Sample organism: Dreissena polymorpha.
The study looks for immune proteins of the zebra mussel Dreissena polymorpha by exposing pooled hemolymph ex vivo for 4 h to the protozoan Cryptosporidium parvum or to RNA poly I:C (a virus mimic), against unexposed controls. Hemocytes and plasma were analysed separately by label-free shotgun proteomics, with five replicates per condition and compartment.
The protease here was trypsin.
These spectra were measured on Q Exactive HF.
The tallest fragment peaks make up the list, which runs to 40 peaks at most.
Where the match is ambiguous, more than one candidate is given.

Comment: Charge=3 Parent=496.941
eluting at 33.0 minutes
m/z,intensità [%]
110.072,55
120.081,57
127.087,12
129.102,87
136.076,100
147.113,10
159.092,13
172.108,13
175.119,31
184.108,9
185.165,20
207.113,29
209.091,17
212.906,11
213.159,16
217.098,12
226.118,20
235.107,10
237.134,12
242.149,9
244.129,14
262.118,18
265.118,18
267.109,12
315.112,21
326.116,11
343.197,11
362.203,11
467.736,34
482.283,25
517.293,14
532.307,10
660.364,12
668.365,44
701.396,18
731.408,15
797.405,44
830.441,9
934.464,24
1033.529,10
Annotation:
- H immonium, 110.072
- W immonium, 159.092
- y1, 175.119
- b2-H2O, 226.118
- b2, 244.129
- b3, 343.197
- y7(2+), 467.736
- y4, 482.283
- y5, 668.365
- y6, 797.405
- y7, 934.464
- y8, 1033.529
Hits:
* DKVIVHEWGHLR [98%]
Modifications: none; Formula: C68H105N21O17; Calculated mass: 1487.7997 Da; Bond coverage: 8 of 11; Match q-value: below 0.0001; Protein: VWFA domain-containing protein (DPMN_143807, A0A9D4JKC9); Location: 140-151; Taxon: Dreissena polymorpha; Measured neutral mass: 1487.801 Da; Stretches of unproven order: D1-K2, G9-L11